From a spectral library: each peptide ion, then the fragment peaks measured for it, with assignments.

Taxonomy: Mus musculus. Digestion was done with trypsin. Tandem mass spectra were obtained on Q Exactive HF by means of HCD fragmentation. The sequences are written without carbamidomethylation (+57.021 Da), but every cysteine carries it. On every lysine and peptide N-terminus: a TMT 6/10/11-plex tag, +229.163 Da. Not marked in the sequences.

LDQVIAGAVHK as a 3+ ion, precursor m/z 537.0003
mz:120.0811 ab:20, mz:125.3348 ab:2, mz:133.1563 ab:2,
mz:136.0758 ab:4, mz:137.2667 ab:2, mz:143.1180 ab:5,
mz:148.6789 ab:2, mz:153.3779 ab:2, mz:156.0770 ab:4,
mz:158.0923 ab:3, mz:158.0993 ab:2, mz:175.1191 ab:10,
mz:178.9462 ab:5, mz:183.1125 ab:2, mz:185.1283 ab:3 [internal IA],
mz:199.7038 ab:2, mz:200.1028 ab:2 [internal AGA], mz:220.3831 ab:2,
mz:227.2502 ab:2, mz:228.9286 ab:5, mz:230.1704 ab:58 [whole tag],
mz:230.1764 ab:6, mz:230.3264 ab:2, mz:242.1497 ab:4 [internal IAG],
mz:246.1562 ab:16, mz:246.9388 ab:4, mz:247.1973 ab:2,
mz:248.1807 ab:17, mz:257.1707 ab:23 [y2++], mz:257.6134 ab:2,
mz:262.9343 ab:3, mz:269.8582 ab:2, mz:285.0616 ab:2,
mz:287.7993 ab:2, mz:301.2432 ab:3, mz:301.4208 ab:11,
mz:301.4319 ab:11, mz:313.7547 ab:2, mz:315.2592 ab:4 [a1],
mz:323.9093 ab:10, mz:329.8613 ab:4, mz:343.2071 ab:4,
mz:343.2539 ab:11 [b1], mz:344.2128 ab:14, mz:348.8439 ab:3,
mz:348.9749 ab:2, mz:359.2161 ab:2, mz:363.8305 ab:80,
mz:367.2289 ab:2, mz:367.5250 ab:2, mz:376.2754 ab:78 [y1],
mz:377.2376 ab:2, mz:381.8417 ab:4, mz:397.8760 ab:2,
mz:405.8227 ab:3, mz:423.8336 ab:23, mz:424.2145 ab:2,
mz:457.5624 ab:2, mz:458.2812 ab:47 [b2], mz:475.0222 ab:2,
mz:475.3084 ab:15, mz:475.3441 ab:4, mz:477.8512 ab:3,
mz:484.2717 ab:9, mz:487.2457 ab:12, mz:495.3253 ab:3 [y2-H2O],
mz:495.8332 ab:4, mz:513.3347 ab:52 [y2], mz:523.3200 ab:4,
mz:558.3447 ab:11 [a3], mz:586.3400 ab:100 [b3], mz:612.4026 ab:9 [y3],
mz:654.3572 ab:4, mz:657.4132 ab:15 [a4], mz:685.4086 ab:65 [b4],
mz:700.3998 ab:3, mz:725.3973 ab:3, mz:725.8726 ab:4,
mz:728.3918 ab:4, mz:740.4616 ab:10 [y5], mz:798.4939 ab:16 [b5],
mz:811.4976 ab:12 [y6], mz:856.8512 ab:3, mz:857.5861 ab:2,
mz:926.5507 ab:10 [b7], mz:969.5928 ab:3 [a8], mz:997.5854 ab:4 [b8],
mz:1172.0730 ab:2, mz:1480.3455 ab:2, mz:1531.3599 ab:2,
mz:1577.1200 ab:3, mz:1597.5063 ab:2, mz:1642.8972 ab:2
How sure: 99%

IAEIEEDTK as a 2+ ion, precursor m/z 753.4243
mz:120.0811 ab:3, mz:133.0859 ab:3, mz:133.9865 ab:2,
mz:149.0244 ab:2, mz:165.4502 ab:2, mz:173.1497 ab:4,
mz:175.1190 ab:9, mz:176.1597 ab:5, mz:186.1532 ab:4,
mz:188.1597 ab:4, mz:193.1682 ab:2, mz:201.0867 ab:2 [internal AE],
mz:213.0058 ab:2, mz:225.0431 ab:2, mz:229.1860 ab:2,
mz:230.1702 ab:100 [whole tag], mz:230.1764 ab:6, mz:242.7562 ab:2,
mz:248.1808 ab:17, mz:281.0090 ab:2, mz:288.0657 ab:3,
mz:301.4208 ab:26, mz:301.4319 ab:18, mz:314.1710 ab:3 [internal AEI],
mz:315.2588 ab:23 [a1], mz:339.1553 ab:2, mz:343.2539 ab:23 [b1],
mz:343.3687 ab:2, mz:376.2749 ab:17 [y1], mz:382.1656 ab:2,
mz:388.4256 ab:2, mz:414.2911 ab:17 [b2], mz:421.1506 ab:3,
mz:473.5640 ab:2, mz:477.3232 ab:40 [y2], mz:510.8565 ab:2,
mz:512.1933 ab:2, mz:515.3381 ab:9 [a3], mz:517.2727 ab:3,
mz:543.3340 ab:40 [b3], mz:592.3511 ab:11 [y3], mz:643.2825 ab:3,
mz:649.1624 ab:3, mz:656.4159 ab:3 [b4], mz:657.2661 ab:3,
mz:721.3920 ab:3 [y4], mz:729.7958 ab:3, mz:729.8373 ab:10,
mz:729.8682 ab:4, mz:785.4588 ab:9 [b5], mz:850.4354 ab:4 [y5],
mz:914.5018 ab:3 [b6], mz:1029.5286 ab:5 [b7], mz:1137.7545 ab:3,
mz:1163.5962 ab:10 [y8], mz:1347.7169 ab:3, mz:1348.7173 ab:4,
mz:1349.7157 ab:4, mz:1350.7263 ab:9
How sure: 90%

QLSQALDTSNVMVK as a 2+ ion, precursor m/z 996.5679
mz:121.8360 ab:2, mz:132.8064 ab:1, mz:142.7709 ab:2,
mz:148.5242 ab:2, mz:150.6610 ab:1, mz:173.1498 ab:11,
mz:175.1565 ab:3, mz:176.1598 ab:9, mz:186.1533 ab:9,
mz:187.1232 ab:1, mz:188.1600 ab:11, mz:199.4806 ab:2,
mz:202.0822 ab:2 [internal SN], mz:214.1187 ab:2 [internal NV], mz:216.0981 ab:6 [internal SQ],
mz:217.0823 ab:2 [internal DT], mz:218.1501 ab:1, mz:229.1672 ab:2,
mz:230.1705 ab:100 [whole tag], mz:230.1767 ab:11, mz:234.3191 ab:1,
mz:247.1968 ab:9, mz:248.1809 ab:3, mz:254.1618 ab:2,
mz:287.1352 ab:3 [internal SQA], mz:301.1508 ab:3 [internal SNV], mz:301.4268 ab:16,
mz:303.1303 ab:3 [internal TSN], mz:304.4646 ab:2, mz:312.1555 ab:2 [internal LDT-H2O],
mz:329.1812 ab:2 [internal LSQ], mz:330.1663 ab:2 [internal LDT], mz:330.2335 ab:38 [a1],
mz:331.2539 ab:2, mz:342.0456 ab:2, mz:343.7054 ab:2,
mz:358.2285 ab:89 [b1], mz:359.2488 ab:2 [y1-NH3], mz:376.2754 ab:59 [y1],
mz:379.2242 ab:3, mz:400.1461 ab:3, mz:400.2196 ab:2 [internal LSQA],
mz:402.1983 ab:2 [internal TSNV], mz:443.3181 ab:10 [a2], mz:471.3131 ab:40 [b2],
mz:475.3442 ab:29 [y2], mz:515.2469 ab:2, mz:517.2247 ab:3,
mz:530.3503 ab:7 [a3], mz:540.3354 ab:1 [b3-H2O], mz:557.3616 ab:2,
mz:558.3454 ab:29 [b3], mz:575.3714 ab:10, mz:606.3850 ab:36 [y3],
mz:623.2167 ab:2, mz:630.2568 ab:2, mz:658.4094 ab:12 [a4],
mz:668.3926 ab:9 [b4-H2O], mz:686.4045 ab:42 [b4], mz:705.4536 ab:12 [y4],
mz:724.1271 ab:6, mz:729.4453 ab:6 [a5], mz:757.4407 ab:44 [b5],
mz:781.9492 ab:2, mz:788.4214 ab:2, mz:819.4947 ab:9 [y5],
mz:850.1382 ab:2, mz:870.5261 ab:15 [b6], mz:906.5278 ab:10 [y6],
mz:975.6915 ab:2, mz:985.5514 ab:30 [b7], mz:988.2957 ab:2,
mz:1007.5778 ab:12 [y7], mz:1029.4751 ab:2, mz:1086.5995 ab:3 [b8],
mz:1122.5996 ab:9 [y8], mz:1155.6196 ab:2 [b9-H2O], mz:1166.7491 ab:2,
mz:1200.8044 ab:2, mz:1229.0138 ab:2, mz:1235.6907 ab:2 [y9],
mz:1236.6874 ab:2 [y9 M+1], mz:1269.6646 ab:5 [b10-H2O], mz:1287.6757 ab:12 [b10],
mz:1306.7191 ab:2 [y10], mz:1345.9139 ab:2, mz:1386.7384 ab:7 [b11],
mz:1521.8159 ab:2 [y12], mz:1537.8616 ab:2, mz:1549.6277 ab:2,
mz:1900.3075 ab:2, mz:1980.8690 ab:2
How sure: 99%

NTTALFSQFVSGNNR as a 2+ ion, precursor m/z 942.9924
mz:120.0810 ab:23 [imm F], mz:125.3264 ab:6, mz:136.0757 ab:8,
mz:158.0925 ab:5 [y1-NH3], mz:159.4719 ab:4, mz:170.3073 ab:5,
mz:173.1496 ab:8, mz:174.9921 ab:4, mz:175.1195 ab:17 [y1],
mz:176.1597 ab:7, mz:186.0764 ab:6, mz:189.9280 ab:5,
mz:195.6543 ab:5, mz:213.7526 ab:25, mz:213.7590 ab:78,
mz:216.0980 ab:8, mz:230.1703 ab:100 [whole tag], mz:230.1763 ab:8,
mz:246.6727 ab:5, mz:248.1810 ab:34, mz:248.1872 ab:7,
mz:255.1082 ab:5, mz:265.9470 ab:6, mz:285.5934 ab:4,
mz:298.9530 ab:5, mz:301.4199 ab:11, mz:301.4303 ab:29,
mz:323.9087 ab:9, mz:344.2133 ab:29 [b1], mz:371.7101 ab:5,
mz:376.2754 ab:8, mz:416.2680 ab:5, mz:417.2665 ab:8 [a2],
mz:432.6761 ab:5, mz:445.2602 ab:10 [b2], mz:460.3071 ab:5,
mz:471.2022 ab:5, mz:473.6552 ab:4, mz:546.3094 ab:8 [b3],
mz:617.3451 ab:35 [b4], mz:624.7166 ab:6, mz:666.8794 ab:5,
mz:694.7339 ab:6, mz:730.4301 ab:20 [b5], mz:776.8278 ab:5,
mz:849.5038 ab:8 [a6], mz:874.7499 ab:5, mz:877.4988 ab:6 [b6],
mz:926.4971 ab:6, mz:964.5282 ab:6 [b7], mz:1269.6383 ab:6,
mz:1339.6709 ab:20 [y12], mz:1440.7188 ab:7 [y13], mz:1726.8485 ab:11,
mz:1752.4209 ab:6
How sure: 99%

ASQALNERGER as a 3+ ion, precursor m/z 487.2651
mz:132.0697 ab:3, mz:134.9933 ab:13, mz:136.0756 ab:3,
mz:143.0816 ab:3, mz:147.0887 ab:9, mz:155.0816 ab:3,
mz:157.1085 ab:8 [y1-H2O], mz:158.0925 ab:19 [y1-NH3], mz:159.0764 ab:9 [internal GE-CO],
mz:172.1082 ab:3, mz:175.1191 ab:83 [y1], mz:176.1598 ab:3,
mz:181.0610 ab:3, mz:186.1532 ab:3, mz:187.0715 ab:3 [internal GE],
mz:188.1597 ab:7, mz:197.1033 ab:3, mz:198.0876 ab:3 [internal SQ-H2O],
mz:199.0714 ab:3, mz:213.6250 ab:16, mz:213.6315 ab:15,
mz:216.0980 ab:22 [internal SQ], mz:226.1186 ab:8, mz:228.1345 ab:3 [internal LN],
mz:230.1705 ab:69 [whole tag], mz:230.1767 ab:7, mz:244.0931 ab:6 [internal NE],
mz:244.6553 ab:2, mz:246.1647 ab:2, mz:248.1808 ab:97,
mz:248.1873 ab:13, mz:249.6474 ab:3, mz:251.1137 ab:3,
mz:259.1458 ab:9 [y4++], mz:269.1245 ab:11, mz:273.2124 ab:14 [a1],
mz:286.1511 ab:3 [y2-H2O], mz:287.1350 ab:18 [y2-NH3], mz:290.1913 ab:8,
mz:298.1505 ab:3, mz:301.2072 ab:24 [b1], mz:301.4219 ab:9,
mz:301.4322 ab:3, mz:304.1614 ab:3 [y2], mz:313.9768 ab:3,
mz:326.1458 ab:16, mz:330.8539 ab:29, mz:343.1725 ab:7 [y3-H2O],
mz:344.1564 ab:8 [y3-NH3], mz:348.8647 ab:54, mz:349.9500 ab:10,
mz:359.2129 ab:9, mz:360.2440 ab:3 [a2], mz:361.1829 ab:35 [y3],
mz:370.2289 ab:7 [b2-H2O], mz:372.2440 ab:3, mz:383.1674 ab:3,
mz:387.2558 ab:13, mz:388.2389 ab:33 [b2], mz:391.8578 ab:3,
mz:405.2656 ab:28, mz:439.2943 ab:3, mz:457.2520 ab:6,
mz:458.2357 ab:6, mz:469.2070 ab:100, mz:470.1993 ab:7,
mz:483.2314 ab:3, mz:498.2875 ab:10 [b3-H2O], mz:500.2576 ab:13 [y4-NH3],
mz:516.2980 ab:93 [b3], mz:542.3155 ab:6, mz:559.3403 ab:23 [a4],
mz:570.3086 ab:8 [b4-NH3], mz:580.2945 ab:5 [y10++], mz:587.3352 ab:75 [b4],
mz:611.2900 ab:3, mz:629.2999 ab:14 [y5-NH3], mz:629.3432 ab:3,
mz:651.3328 ab:6, mz:652.3442 ab:3, mz:653.3362 ab:8,
mz:683.3110 ab:3, mz:700.3373 ab:12, mz:700.4200 ab:9 [b5],
mz:717.3552 ab:2, mz:726.3159 ab:13, mz:743.3432 ab:37 [y6-NH3],
mz:754.3115 ab:8, mz:788.3901 ab:3, mz:813.4219 ab:5,
mz:814.4639 ab:3 [b6], mz:856.4279 ab:20 [y7-NH3], mz:884.4572 ab:7,
mz:902.4709 ab:3, mz:927.4636 ab:16 [y8-NH3], mz:1003.4778 ab:2,
mz:1099.5476 ab:8, mz:1103.5571 ab:3, mz:1142.5521 ab:6 [y10-NH3],
mz:1146.5552 ab:5
How sure: 99%

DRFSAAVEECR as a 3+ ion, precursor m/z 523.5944
mz:120.0810 ab:53 [imm F], mz:133.0431 ab:32 [imm C(cam)], mz:143.1180 ab:11,
mz:151.0866 ab:4, mz:155.0816 ab:4, mz:157.1084 ab:5 [y1-H2O],
mz:158.0925 ab:43 [y1-NH3], mz:175.1191 ab:98 [y1], mz:186.1531 ab:4,
mz:188.1599 ab:4, mz:199.1079 ab:11, mz:201.1235 ab:4 [internal VE-CO],
mz:203.0599 ab:10, mz:210.0872 ab:4, mz:227.1027 ab:17,
mz:227.1138 ab:4, mz:229.1183 ab:11 [internal VE], mz:230.1136 ab:5 [internal SAA],
mz:230.1705 ab:48 [whole tag], mz:230.1765 ab:5, mz:241.0819 ab:10 [internal EE-H2O],
mz:242.0594 ab:4, mz:248.1809 ab:100, mz:248.1873 ab:10,
mz:251.1528 ab:14 [b2++], mz:252.1455 ab:5, mz:255.1086 ab:4,
mz:259.0925 ab:5 [internal EE], mz:263.9057 ab:9, mz:272.0700 ab:9,
mz:273.2121 ab:8, mz:275.1171 ab:5, mz:280.9718 ab:5,
mz:281.1653 ab:5, mz:281.9160 ab:4, mz:288.2030 ab:21,
mz:290.1822 ab:20, mz:295.1519 ab:8, mz:301.0964 ab:5,
mz:301.4273 ab:33, mz:306.1674 ab:5, mz:310.6892 ab:6,
mz:312.1775 ab:4, mz:318.1229 ab:42 [y2-NH3], mz:329.6738 ab:8,
mz:330.2332 ab:4, mz:335.1495 ab:92 [y2], mz:345.1971 ab:28 [b1],
mz:350.1939 ab:29, mz:354.2046 ab:5, mz:358.2288 ab:5,
mz:362.2237 ab:15, mz:368.2033 ab:5 [b4++], mz:376.2757 ab:4,
mz:382.1661 ab:25, mz:384.2442 ab:35, mz:389.7237 ab:16,
mz:392.2036 ab:9, mz:398.1613 ab:20, mz:403.7221 ab:10 [b5++],
mz:409.2300 ab:18, mz:425.2428 ab:19, mz:429.1549 ab:4,
mz:439.2399 ab:40 [b6++], mz:456.2767 ab:15, mz:459.2763 ab:14,
mz:464.1928 ab:33 [y3], mz:474.7776 ab:10, mz:484.2716 ab:38 [b2-NH3],
mz:487.2708 ab:4, mz:488.7753 ab:26 [b7++], mz:539.7989 ab:4,
mz:552.3708 ab:39, mz:553.2959 ab:21 [b8++], mz:575.2234 ab:15 [y4-H2O],
mz:580.3655 ab:31, mz:593.2349 ab:47 [y4], mz:603.3456 ab:15,
mz:631.3403 ab:23 [b3-NH3], mz:666.3321 ab:15, mz:690.3776 ab:10,
mz:692.3029 ab:39 [y5], mz:700.3613 ab:15, mz:718.3724 ab:31 [b4-NH3],
mz:724.8510 ab:5, mz:746.3580 ab:4, mz:759.3181 ab:8,
mz:761.4173 ab:4, mz:763.3392 ab:31 [y6], mz:763.3839 ab:14,
mz:771.3974 ab:4, mz:789.4092 ab:21 [b5-NH3], mz:806.4343 ab:5 [b5],
mz:834.3774 ab:22 [y7], mz:849.4782 ab:11 [a6], mz:860.4467 ab:20 [b6-NH3],
mz:877.4731 ab:23 [b6], mz:921.4113 ab:17 [y8], mz:948.5456 ab:10,
mz:1068.4745 ab:10 [y9]
How sure: 99%